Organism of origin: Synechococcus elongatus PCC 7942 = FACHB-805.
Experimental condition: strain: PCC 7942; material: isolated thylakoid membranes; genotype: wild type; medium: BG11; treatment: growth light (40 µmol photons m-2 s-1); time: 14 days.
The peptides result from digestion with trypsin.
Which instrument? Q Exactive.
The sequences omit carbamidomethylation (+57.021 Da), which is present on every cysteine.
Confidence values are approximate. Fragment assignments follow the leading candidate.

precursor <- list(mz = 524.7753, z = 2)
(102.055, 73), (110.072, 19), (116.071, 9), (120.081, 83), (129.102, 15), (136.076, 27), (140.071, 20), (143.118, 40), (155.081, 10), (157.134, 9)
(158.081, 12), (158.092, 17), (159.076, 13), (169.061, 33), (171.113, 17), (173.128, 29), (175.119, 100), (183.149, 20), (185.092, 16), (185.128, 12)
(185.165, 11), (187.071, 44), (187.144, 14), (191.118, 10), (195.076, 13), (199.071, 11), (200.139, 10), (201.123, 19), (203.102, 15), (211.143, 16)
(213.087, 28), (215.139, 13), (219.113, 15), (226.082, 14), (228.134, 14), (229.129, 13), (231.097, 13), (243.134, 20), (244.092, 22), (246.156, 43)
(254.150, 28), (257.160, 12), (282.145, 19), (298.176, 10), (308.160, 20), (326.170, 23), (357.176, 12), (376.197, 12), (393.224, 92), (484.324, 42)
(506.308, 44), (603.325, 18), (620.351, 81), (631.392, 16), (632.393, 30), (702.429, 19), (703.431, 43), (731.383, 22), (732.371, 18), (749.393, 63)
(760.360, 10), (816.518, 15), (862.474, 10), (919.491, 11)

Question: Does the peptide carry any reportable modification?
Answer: No, none.

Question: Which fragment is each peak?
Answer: 175.119 [y1 +R]; 246.156 [y2 +A]; 393.224 [y3 +F]; 506.308 [y4 +I]; 620.351 [y5 +N]; 749.393 [y6 +E]; 862.474 [y7 +L]; 919.491 [y8 +G]; 187.071 [b2 +EG]; 158.092 [y1-NH3]; 229.129 [y2-NH3]; 376.197 [y3-NH3]; 603.325 [y5-NH3]; 731.383 [y6-H2O]; 732.371 [y6-NH3]; 169.061 [b2-H2O]; 282.145 [b3-H2O]; 102.055 [a1]; 159.076 [a2]; 143.118 [internal GL-CO]; 171.113 [internal GL]; 191.118 [internal FA-CO]; 200.139 [internal NI-CO]; 215.139 [internal LE-CO]; 219.113 [internal FA]; 226.082 [internal EN-H2O]; 228.134 [internal NI]; 243.134 [internal LE]; 244.092 [internal EN]; 357.176 [internal LEN]; 120.081 [F immonium]

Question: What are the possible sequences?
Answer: {"EGLENIFAR": 0.99}

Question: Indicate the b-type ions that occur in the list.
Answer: b2.

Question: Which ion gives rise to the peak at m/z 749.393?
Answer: m/z: 749.393 | Ion: y6 | Description: the last 6 residues (ENIFAR), charge 1+

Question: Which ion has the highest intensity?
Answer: The peak at m/z 175.119 comes from y1, that is, the last residue (R), charge 1+.

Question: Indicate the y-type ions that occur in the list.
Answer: y1, y2, y3, y4, y5, y6, y7 and y8.